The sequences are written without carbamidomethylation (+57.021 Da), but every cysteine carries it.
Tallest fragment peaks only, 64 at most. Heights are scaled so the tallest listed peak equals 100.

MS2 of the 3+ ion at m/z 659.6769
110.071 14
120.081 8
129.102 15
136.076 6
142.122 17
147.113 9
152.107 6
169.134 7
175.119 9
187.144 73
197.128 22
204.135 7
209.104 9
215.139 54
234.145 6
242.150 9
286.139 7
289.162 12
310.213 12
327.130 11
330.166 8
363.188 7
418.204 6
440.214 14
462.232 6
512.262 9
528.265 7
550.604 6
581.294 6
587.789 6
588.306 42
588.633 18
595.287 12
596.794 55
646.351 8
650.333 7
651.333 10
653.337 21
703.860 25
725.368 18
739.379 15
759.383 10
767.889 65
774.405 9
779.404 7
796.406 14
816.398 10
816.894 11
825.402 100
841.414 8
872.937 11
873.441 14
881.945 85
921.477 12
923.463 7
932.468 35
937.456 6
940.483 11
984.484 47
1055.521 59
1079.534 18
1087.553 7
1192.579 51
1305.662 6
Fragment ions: 825.40 (y16^2+), 881.95 (y17^2+), 187.14 (a2), 767.89 (y15^2+), 1055.52 (y10), 596.79 (y11^2+), 215.14 (b2), 1192.58 (y11), 984.48 (y9), 588.31 (y5), 932.47 (y18^2+), 703.86 (y13^2+), 197.13 (b2-18), 653.34 (y12^2+), 725.37 (y6), 739.38 (y14^2+), 110.07 (imm H), 873.44 (y17-18^2+ isotope), 796.41 (y7), 310.21 (b3-18), 289.16 (y2), 872.94 (y17-18^2+), 816.89 (y16-17^2+), 759.38 (y15-17^2+), 816.40 (y16-18^2+), 175.12 (y1), 209.10 (internal HA), 330.17 (internal TLD), 286.14 (internal LDG), 528.27 (y10^2+), 363.19 (y6^2+), 923.46 (y18-18^2+), 418.20 (y3), 587.79 (y11-18^2+), 550.60 (y16^3+), 1305.66 (y12)
Top hit: LTLDGATIHATSAHGLENR
Conf.: 99%
Modifications: none
Calculated mass: 1976.0076 Da
Precursor error: +0.7 ppm
Explained intensity: 78%
Backbone bonds with an ion: 16 of 18
Measured neutral mass: 1976.009 Da

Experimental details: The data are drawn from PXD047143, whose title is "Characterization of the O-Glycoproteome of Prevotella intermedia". Sample: Prevotella intermedia ATCC 25611 = DSM 20706. The sample: strain: ATCC 25611. Proteolytic enzyme: trypsin. Measurements were performed with Orbitrap Fusion Lumos as the instrument.